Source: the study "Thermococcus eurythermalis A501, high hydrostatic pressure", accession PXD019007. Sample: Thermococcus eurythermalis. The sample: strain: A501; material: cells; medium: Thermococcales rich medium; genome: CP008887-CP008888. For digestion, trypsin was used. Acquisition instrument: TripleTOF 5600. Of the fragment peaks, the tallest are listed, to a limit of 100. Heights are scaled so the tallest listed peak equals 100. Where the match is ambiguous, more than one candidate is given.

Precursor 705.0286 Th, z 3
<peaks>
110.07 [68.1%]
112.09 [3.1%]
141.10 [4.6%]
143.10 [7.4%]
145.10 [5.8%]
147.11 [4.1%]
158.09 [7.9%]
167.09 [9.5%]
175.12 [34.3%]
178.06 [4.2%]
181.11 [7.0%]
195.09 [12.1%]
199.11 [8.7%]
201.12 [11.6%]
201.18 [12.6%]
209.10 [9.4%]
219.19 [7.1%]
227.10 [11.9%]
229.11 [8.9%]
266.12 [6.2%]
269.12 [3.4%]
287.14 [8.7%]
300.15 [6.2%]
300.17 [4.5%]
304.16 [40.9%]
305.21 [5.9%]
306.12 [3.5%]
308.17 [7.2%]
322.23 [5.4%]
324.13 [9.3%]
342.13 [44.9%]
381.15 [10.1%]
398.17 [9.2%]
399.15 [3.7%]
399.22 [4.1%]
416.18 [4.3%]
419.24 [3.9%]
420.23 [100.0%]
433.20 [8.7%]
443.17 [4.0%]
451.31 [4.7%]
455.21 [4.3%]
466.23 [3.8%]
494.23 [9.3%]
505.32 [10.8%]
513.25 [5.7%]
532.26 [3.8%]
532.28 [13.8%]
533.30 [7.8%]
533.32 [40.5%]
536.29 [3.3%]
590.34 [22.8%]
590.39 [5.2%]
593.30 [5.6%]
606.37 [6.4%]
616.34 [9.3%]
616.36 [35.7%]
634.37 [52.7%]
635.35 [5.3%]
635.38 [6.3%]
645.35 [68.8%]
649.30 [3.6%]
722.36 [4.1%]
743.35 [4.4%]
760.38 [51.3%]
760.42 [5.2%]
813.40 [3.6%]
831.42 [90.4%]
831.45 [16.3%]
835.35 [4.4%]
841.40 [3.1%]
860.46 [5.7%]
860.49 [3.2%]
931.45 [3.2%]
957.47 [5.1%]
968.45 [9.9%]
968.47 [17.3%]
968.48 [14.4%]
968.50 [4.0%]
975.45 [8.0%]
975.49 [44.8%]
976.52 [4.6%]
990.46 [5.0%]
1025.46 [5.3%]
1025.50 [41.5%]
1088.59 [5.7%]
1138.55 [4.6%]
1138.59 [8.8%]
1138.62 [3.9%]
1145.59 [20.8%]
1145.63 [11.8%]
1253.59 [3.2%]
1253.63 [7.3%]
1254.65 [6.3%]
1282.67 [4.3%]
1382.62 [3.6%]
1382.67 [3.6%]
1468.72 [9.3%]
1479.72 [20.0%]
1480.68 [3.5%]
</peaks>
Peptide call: [iTRAQ8plex]-DLTPEDLGHADLVEER
Reliability: 99%
Could also be: -
Calculated monoisotopic mass: 2112.0642 Da; Backbone bonds with an ion: 15 of 15; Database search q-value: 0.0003; Species: Thermococcus eurythermalis; Observed mass: 2112.064 Da; Stretches of unproven order: none
What each peak is:
110.07	H immonium
112.09	R-NH3 immonium
158.09	y1-NH3
167.09	GH-CO internal
175.12	y1
181.11	HA-CO internal
195.09	GH internal
199.11	TP internal
209.10	HA internal
227.10	PE internal
266.12	GHA internal
287.14	y2-NH3
304.16	y2
308.17	LGH internal
324.13	HAD internal
342.13	PED internal
381.15	GHAD internal
399.22	ADLV internal
416.18	y3-NH3
420.23	b1
433.20	y3
443.17	TPED internal
455.21	PEDL internal
505.32	a2
513.25	y9++
532.28	y4
533.32	b2
606.37	a3
616.36	b3-H2O
634.37	b3
645.35	y5
649.30	PEDLGH internal
743.35	y6-NH3
760.38	y6
813.40	y7-H2O
831.42	y7
860.46	b5
957.47	b6-H2O
968.48	y8
975.49	b6
1025.50	y9
1088.59	b7
1138.59	y10
1145.59	b8
1253.63	y11
1254.65	a9
1282.67	b9
1382.67	y12
1468.72	b11
1479.72	y13